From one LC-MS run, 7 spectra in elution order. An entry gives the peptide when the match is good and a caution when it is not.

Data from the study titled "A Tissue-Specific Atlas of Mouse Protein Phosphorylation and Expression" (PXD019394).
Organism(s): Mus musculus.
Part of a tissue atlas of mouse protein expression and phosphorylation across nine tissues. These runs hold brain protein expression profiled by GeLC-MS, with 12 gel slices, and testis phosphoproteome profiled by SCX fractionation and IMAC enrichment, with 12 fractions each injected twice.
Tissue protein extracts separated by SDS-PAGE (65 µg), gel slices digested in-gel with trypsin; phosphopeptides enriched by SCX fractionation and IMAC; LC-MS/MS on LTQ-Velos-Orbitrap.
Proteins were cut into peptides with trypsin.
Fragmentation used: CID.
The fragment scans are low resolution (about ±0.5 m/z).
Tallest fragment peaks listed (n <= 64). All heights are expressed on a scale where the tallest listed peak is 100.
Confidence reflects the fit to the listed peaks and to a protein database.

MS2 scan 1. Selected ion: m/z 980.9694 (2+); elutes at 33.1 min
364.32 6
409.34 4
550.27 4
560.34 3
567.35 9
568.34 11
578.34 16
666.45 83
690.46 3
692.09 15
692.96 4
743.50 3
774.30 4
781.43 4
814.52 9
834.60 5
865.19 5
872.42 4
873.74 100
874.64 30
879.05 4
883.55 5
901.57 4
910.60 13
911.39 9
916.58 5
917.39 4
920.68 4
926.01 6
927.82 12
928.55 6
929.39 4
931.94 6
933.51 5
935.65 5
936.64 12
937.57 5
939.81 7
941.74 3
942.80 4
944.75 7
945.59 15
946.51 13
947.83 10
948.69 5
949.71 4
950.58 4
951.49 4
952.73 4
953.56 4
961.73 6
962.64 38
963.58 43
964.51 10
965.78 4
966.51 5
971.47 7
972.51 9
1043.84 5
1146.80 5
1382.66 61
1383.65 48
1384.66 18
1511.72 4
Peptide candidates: {"TLPHEPPSEASPGQVEER via the M+1 peak": "moderate"}
Fragment assignments:
364.32 6 ?
409.34 4 ?
550.27 4 a5
560.34 3 b5-H2O
567.35 9 ?
568.34 11 ?
578.34 16 b5
666.45 83 ?
690.46 3 ?
692.09 15 y13++
692.96 4 ?
743.50 3 ?
774.30 4 ?
781.43 4 ?
814.52 9 y7
834.60 5 ?
865.19 5 ?
872.42 4 ?
873.74 100 y16++
874.64 30 ?
879.05 4 ?
883.55 5 y8-H2O
901.57 4 y8
910.60 13 ?
911.39 9 ?
916.58 5 ?
917.39 4 ?
920.68 4 ?
926.01 6 ?
927.82 12 ?
928.55 6 ?
929.39 4 ?
931.94 6 ?
933.51 5 ?
935.65 5 ?
936.64 12 ?
937.57 5 ?
939.81 7 ?
941.74 3 ?
942.80 4 ?
944.75 7 ?
945.59 15 ?
946.51 13 ?
947.83 10 ?
948.69 5 ?
949.71 4 ?
950.58 4 ?
951.49 4 ?
952.73 4 ?
953.56 4 ?
961.73 6 ?
962.64 38 ?
963.58 43 ?
964.51 10 ?
965.78 4 ?
966.51 5 ?
971.47 7 ?
972.51 9 y9
1043.84 5 ?
1146.80 5 ?
1382.66 61 y13
1383.65 48 y13 iso1
1384.66 18 ?
1511.72 4 y14

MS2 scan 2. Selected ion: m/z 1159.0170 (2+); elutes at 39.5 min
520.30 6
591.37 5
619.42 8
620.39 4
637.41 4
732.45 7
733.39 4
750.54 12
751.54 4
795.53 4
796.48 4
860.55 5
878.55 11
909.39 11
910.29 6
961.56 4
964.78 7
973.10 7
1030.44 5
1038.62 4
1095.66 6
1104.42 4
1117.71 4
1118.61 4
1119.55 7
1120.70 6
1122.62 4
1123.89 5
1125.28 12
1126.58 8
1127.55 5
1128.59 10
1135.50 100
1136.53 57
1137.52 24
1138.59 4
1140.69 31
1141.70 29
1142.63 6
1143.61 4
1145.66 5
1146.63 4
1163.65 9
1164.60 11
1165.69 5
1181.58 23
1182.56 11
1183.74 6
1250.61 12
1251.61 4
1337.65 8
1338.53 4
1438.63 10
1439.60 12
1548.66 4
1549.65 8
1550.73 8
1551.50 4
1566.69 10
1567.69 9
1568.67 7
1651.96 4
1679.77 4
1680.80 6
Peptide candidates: {"ELEQHIQTSDPENFQSEER via the M+1 peak": "weak", "ELEQHIQTSDPEN(+0.98)FQSEER": "very weak", "ELEQHIQTSDPENFQ(+0.98)SEER": "very weak"}
Protein: Ubiquitin carboxyl-terminal hydrolase 47 (Usp47, Q8BY87) | Species: Mus musculus
Fragment assignments, assuming the first:
520.30 6 y4
591.37 5 ?
619.42 8 b5-H2O
620.39 4 ?
637.41 4 b5
732.45 7 b6-H2O
733.39 4 ?
750.54 12 b6
751.54 4 b6 iso1
795.53 4 y6
796.48 4 ?
860.55 5 b7-H2O
878.55 11 b7
909.39 11 y7
910.29 6 y7 iso1
961.56 4 b8-H2O
964.78 7 ?
973.10 7 y16++
1030.44 5 ?
1038.62 4 ?
1095.66 6 ?
1104.42 4 ?
1117.71 4 ?
1118.61 4 ?
1119.55 7 ?
1120.70 6 ?
1122.62 4 ?
1123.89 5 ?
1125.28 12 ?
1126.58 8 ?
1127.55 5 ?
1128.59 10 ?
1135.50 100 y9
1136.53 57 y9 iso1
1137.52 24 ?
1138.59 4 ?
1140.69 31 ?
1141.70 29 ?
1142.63 6 ?
1143.61 4 ?
1145.66 5 ?
1146.63 4 ?
1163.65 9 b10-H2O
1164.60 11 b10-NH3
1165.69 5 b10-NH3 iso1
1181.58 23 b10
1182.56 11 b10 iso1
1183.74 6 ?
1250.61 12 y10
1251.61 4 y10 iso1
1337.65 8 y11
1338.53 4 y11 iso1
1438.63 10 y12
1439.60 12 ?
1548.66 4 y13-H2O
1549.65 8 y13-NH3
1550.73 8 y13-NH3 iso1
1551.50 4 ?
1566.69 10 y13
1567.69 9 y13 iso1
1568.67 7 ?
1651.96 4 ?
1679.77 4 y14
1680.80 6 ?

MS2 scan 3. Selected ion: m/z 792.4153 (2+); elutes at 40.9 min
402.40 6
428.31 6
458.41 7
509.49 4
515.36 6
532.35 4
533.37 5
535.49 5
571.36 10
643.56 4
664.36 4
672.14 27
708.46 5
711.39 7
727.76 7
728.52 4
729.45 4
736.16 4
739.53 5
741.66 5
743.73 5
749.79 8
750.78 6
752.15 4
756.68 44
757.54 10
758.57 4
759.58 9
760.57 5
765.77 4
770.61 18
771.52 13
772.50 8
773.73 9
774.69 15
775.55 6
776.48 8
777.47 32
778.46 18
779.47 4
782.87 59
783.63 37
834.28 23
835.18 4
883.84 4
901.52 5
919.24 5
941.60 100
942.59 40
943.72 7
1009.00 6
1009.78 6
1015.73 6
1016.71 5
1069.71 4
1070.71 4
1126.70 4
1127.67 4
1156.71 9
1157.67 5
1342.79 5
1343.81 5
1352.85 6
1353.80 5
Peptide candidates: {"IQWSKPGSELPEGR": "very strong"}
Modified residues: none | Chemical formula: C70H110N20O22 | Precursor error: +3.6 ppm | Protein: Neural cell adhesion molecule L1-like protein (Chl1, P70232) | Species: Mus musculus
Fragment assignments:
402.40 6 ?
428.31 6 b3
458.41 7 y4
509.49 4 ?
515.36 6 b4
532.35 4 ?
533.37 5 ?
535.49 5 y10++
571.36 10 y5
643.56 4 b5
664.36 4 ?
672.14 27 y12++
708.46 5 ?
711.39 7 ?
727.76 7 ?
728.52 4 ?
729.45 4 ?
736.16 4 ?
739.53 5 ?
741.66 5 ?
743.73 5 ?
749.79 8 ?
750.78 6 ?
752.15 4 ?
756.68 44 ?
757.54 10 ?
758.57 4 ?
759.58 9 ?
760.57 5 ?
765.77 4 ?
770.61 18 y7-NH3
771.52 13 ?
772.50 8 ?
773.73 9 ?
774.69 15 ?
775.55 6 ?
776.48 8 ?
777.47 32 ?
778.46 18 ?
779.47 4 ?
782.87 59 ?
783.63 37 ?
834.28 23 ?
835.18 4 ?
883.84 4 ?
901.52 5 ?
919.24 5 ?
941.60 100 y9
942.59 40 y9 iso1
943.72 7 ?
1009.00 6 ?
1009.78 6 ?
1015.73 6 ?
1016.71 5 ?
1069.71 4 y10
1070.71 4 ?
1126.70 4 b10
1127.67 4 ?
1156.71 9 y11
1157.67 5 y11 iso1
1342.79 5 y12
1343.81 5 ?
1352.85 6 b12
1353.80 5 b12 iso1

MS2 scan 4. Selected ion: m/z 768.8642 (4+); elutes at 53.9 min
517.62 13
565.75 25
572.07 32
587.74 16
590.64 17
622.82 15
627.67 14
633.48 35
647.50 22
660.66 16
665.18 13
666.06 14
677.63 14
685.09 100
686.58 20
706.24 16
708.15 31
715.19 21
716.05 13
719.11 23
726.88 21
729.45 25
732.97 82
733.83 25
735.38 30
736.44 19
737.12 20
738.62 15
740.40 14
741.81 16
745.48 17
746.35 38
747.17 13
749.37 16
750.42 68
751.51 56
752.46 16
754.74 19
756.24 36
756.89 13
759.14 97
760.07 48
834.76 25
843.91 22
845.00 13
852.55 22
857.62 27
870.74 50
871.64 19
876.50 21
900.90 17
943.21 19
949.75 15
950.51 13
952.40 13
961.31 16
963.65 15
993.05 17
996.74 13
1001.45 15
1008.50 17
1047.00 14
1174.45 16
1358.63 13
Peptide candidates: {"SDHGNAFFPNSPSPFTPPPPQTPSPHGTR via the M+1 peak": "moderate", "SDHGNAFFPN(+0.98)SPSPFTPPPPQTPSPHGTR": "very weak"}
Protein: Son of sevenless homolog 1 (Sos1, Q62245) | Species: Mus musculus
Fragment assignments, assuming the first:
517.62 13 ?
565.75 25 ?
572.07 32 y16+++
587.74 16 ?
590.64 17 ?
622.82 15 ?
627.67 14 ?
633.48 35 y18+++
647.50 22 ?
660.66 16 ?
665.18 13 ?
666.06 14 ?
677.63 14 ?
685.09 100 y13++
686.58 20 ?
706.24 16 ?
708.15 31 ?
715.19 21 ?
716.05 13 ?
719.11 23 ?
726.88 21 ?
729.45 25 b7
732.97 82 y21+++
733.83 25 ?
735.38 30 y14++
736.44 19 ?
737.12 20 ?
738.62 15 ?
740.40 14 ?
741.81 16 ?
745.48 17 ?
746.35 38 ?
747.17 13 ?
749.37 16 ?
750.42 68 ?
751.51 56 ?
752.46 16 ?
754.74 19 ?
756.24 36 ?
756.89 13 ?
759.14 97 ?
760.07 48 ?
834.76 25 ?
843.91 22 ?
845.00 13 ?
852.55 22 y8
857.62 27 y16++
870.74 50 ?
871.64 19 ?
876.50 21 b8
900.90 17 b17++ or y17++
943.21 19 ?
949.75 15 y18++ or b18++
950.51 13 ?
952.40 13 ?
961.31 16 ?
963.65 15 ?
993.05 17 y19++
996.74 13 ?
1001.45 15 ?
1008.50 17 ?
1047.00 14 ?
1174.45 16 ?
1358.63 13 b13

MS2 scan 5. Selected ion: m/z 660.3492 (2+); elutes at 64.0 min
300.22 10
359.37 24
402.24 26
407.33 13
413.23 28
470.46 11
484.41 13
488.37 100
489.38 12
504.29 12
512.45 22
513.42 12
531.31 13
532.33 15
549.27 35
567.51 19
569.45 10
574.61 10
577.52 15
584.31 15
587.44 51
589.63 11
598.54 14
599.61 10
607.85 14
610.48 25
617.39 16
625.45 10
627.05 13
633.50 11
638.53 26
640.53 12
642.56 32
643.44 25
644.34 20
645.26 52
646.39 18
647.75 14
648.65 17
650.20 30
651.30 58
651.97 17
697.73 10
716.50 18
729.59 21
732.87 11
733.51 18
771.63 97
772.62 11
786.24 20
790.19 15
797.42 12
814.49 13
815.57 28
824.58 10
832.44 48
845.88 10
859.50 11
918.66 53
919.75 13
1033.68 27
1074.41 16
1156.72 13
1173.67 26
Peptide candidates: {"DGNDFIAVELVK": "very strong"}
Modified residues: none | Chemical formula: C59H94N14O20 | Precursor error: +5.3 ppm
Fragment assignments:
300.22 10 ?
359.37 24 y3
402.24 26 b4
407.33 13 ?
413.23 28 ?
470.46 11 ?
484.41 13 ?
488.37 100 y4
489.38 12 y4 iso1
504.29 12 ?
512.45 22 ?
513.42 12 ?
531.31 13 b5-H2O
532.33 15 b5-NH3
549.27 35 b5
567.51 19 ?
569.45 10 y5-H2O
574.61 10 y10++
577.52 15 ?
584.31 15 ?
587.44 51 y5
589.63 11 ?
598.54 14 ?
599.61 10 ?
607.85 14 ?
610.48 25 ?
617.39 16 ?
625.45 10 ?
627.05 13 ?
633.50 11 ?
638.53 26 ?
640.53 12 ?
642.56 32 ?
643.44 25 ?
644.34 20 ?
645.26 52 ?
646.39 18 ?
647.75 14 ?
648.65 17 ?
650.20 30 ?
651.30 58 precursor-H2O++
651.97 17 ?
697.73 10 ?
716.50 18 ?
729.59 21 ?
732.87 11 ?
733.51 18 b7
771.63 97 y7
772.62 11 y7 iso1
786.24 20 ?
790.19 15 ?
797.42 12 ?
814.49 13 b8-H2O
815.57 28 ?
824.58 10 ?
832.44 48 b8
845.88 10 ?
859.50 11 ?
918.66 53 y8
919.75 13 y8 iso1
1033.68 27 y9
1074.41 16 ?
1156.72 13 b11-NH3
1173.67 26 b11

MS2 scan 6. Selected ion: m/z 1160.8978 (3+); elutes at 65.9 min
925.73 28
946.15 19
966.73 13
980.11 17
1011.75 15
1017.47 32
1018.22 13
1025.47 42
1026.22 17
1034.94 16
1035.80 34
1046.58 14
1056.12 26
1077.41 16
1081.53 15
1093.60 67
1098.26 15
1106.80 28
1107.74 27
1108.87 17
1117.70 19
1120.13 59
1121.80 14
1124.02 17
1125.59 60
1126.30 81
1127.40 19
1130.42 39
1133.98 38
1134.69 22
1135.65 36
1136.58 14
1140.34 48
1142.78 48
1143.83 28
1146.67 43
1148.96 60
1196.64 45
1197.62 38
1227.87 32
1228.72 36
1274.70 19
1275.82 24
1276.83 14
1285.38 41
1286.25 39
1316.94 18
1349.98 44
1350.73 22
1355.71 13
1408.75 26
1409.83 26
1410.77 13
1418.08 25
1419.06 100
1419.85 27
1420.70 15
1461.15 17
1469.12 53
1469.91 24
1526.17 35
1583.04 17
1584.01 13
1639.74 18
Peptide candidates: {"TTIDLTHEDNQYSIGN(+0.98)LRPDTEYEVSLISR": "moderate", "TTIDLTHEDN(+0.98)QYSIGNLRPDTEYEVSLISR": "very weak", "TTIDLTHEDNQ(+0.98)YSIGNLRPDTEYEVSLISR": "very weak"}
Protein: Tenascin (Tnc, Q80YX1) | Species: Mus musculus
Fragment assignments, assuming the first:
925.73 28 y16++
946.15 19 ?
966.73 13 y8
980.11 17 y25+++
1011.75 15 ?
1017.47 32 ?
1018.22 13 ?
1025.47 42 y18++
1026.22 17 ?
1034.94 16 ?
1035.80 34 ?
1046.58 14 ?
1056.12 26 y27+++
1077.41 16 ?
1081.53 15 ?
1093.60 67 y28+++
1098.26 15 ?
1106.80 28 ?
1107.74 27 ?
1108.87 17 ?
1117.70 19 ?
1120.13 59 ?
1121.80 14 ?
1124.02 17 ?
1125.59 60 ?
1126.30 81 ?
1127.40 19 ?
1130.42 39 ?
1133.98 38 ?
1134.69 22 ?
1135.65 36 ?
1136.58 14 ?
1140.34 48 b10
1142.78 48 ?
1143.83 28 ?
1146.67 43 ?
1148.96 60 ?
1196.64 45 y10
1197.62 38 y10 iso1
1227.87 32 ?
1228.72 36 ?
1274.70 19 ?
1275.82 24 ?
1276.83 14 ?
1285.38 41 ?
1286.25 39 ?
1316.94 18 ?
1349.98 44 y23++
1350.73 22 ?
1355.71 13 ?
1408.75 26 y12
1409.83 26 y12 iso1
1410.77 13 ?
1418.08 25 ?
1419.06 100 y24++
1419.85 27 ?
1420.70 15 ?
1461.15 17 ?
1469.12 53 y25++
1469.91 24 ?
1526.17 35 y26++
1583.04 17 ?
1584.01 13 ?
1639.74 18 y28++

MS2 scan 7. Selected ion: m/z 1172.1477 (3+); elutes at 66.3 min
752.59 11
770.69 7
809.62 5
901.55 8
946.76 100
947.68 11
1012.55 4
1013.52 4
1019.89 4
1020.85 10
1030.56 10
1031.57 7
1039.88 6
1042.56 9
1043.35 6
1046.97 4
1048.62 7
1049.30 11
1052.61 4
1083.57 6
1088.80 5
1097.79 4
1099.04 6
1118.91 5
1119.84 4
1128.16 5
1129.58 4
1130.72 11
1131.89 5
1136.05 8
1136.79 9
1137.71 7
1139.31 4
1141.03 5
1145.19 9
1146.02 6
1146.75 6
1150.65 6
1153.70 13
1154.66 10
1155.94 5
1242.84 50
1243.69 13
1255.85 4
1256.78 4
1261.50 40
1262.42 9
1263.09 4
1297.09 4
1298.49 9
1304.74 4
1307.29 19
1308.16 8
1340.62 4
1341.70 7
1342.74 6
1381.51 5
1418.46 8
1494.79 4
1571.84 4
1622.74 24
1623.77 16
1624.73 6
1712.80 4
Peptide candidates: {"TYDNPYFEPQYGFPPEEDEEEQ(+0.98)GESYTPR": "weak", "TYDNPYFEPQYGFPPEEDEEEQGESYTPR via the M+1 peak": "very weak", "TYDNPYFEPQ(+0.98)YGFPPEEDEEEQGESYTPR": "very weak"}
Fragment assignments, assuming the first:
752.59 11 y6
770.69 7 ?
809.62 5 y7
901.55 8 b7
946.76 100 y16++
947.68 11 ?
1012.55 4 b8-H2O
1013.52 4 b8-NH3
1019.89 4 ?
1020.85 10 y17++
1030.56 10 b8
1031.57 7 b8 iso1
1039.88 6 ?
1042.56 9 ?
1043.35 6 ?
1046.97 4 ?
1048.62 7 ?
1049.30 11 y18++
1052.61 4 ?
1083.57 6 ?
1088.80 5 ?
1097.79 4 ?
1099.04 6 ?
1118.91 5 ?
1119.84 4 ?
1128.16 5 ?
1129.58 4 ?
1130.72 11 y19++
1131.89 5 ?
1136.05 8 ?
1136.79 9 ?
1137.71 7 ?
1139.31 4 ?
1141.03 5 ?
1145.19 9 ?
1146.02 6 ?
1146.75 6 ?
1150.65 6 ?
1153.70 13 ?
1154.66 10 ?
1155.94 5 ?
1242.84 50 y21++
1243.69 13 ?
1255.85 4 b10
1256.78 4 b10 iso1
1261.50 40 ?
1262.42 9 ?
1263.09 4 ?
1297.09 4 ?
1298.49 9 ?
1304.74 4 ?
1307.29 19 ?
1308.16 8 ?
1340.62 4 ?
1341.70 7 ?
1342.74 6 ?
1381.51 5 ?
1418.46 8 ?
1494.79 4 ?
1571.84 4 b26++
1622.74 24 b13
1623.77 16 b13 iso1
1624.73 6 ?
1712.80 4 ?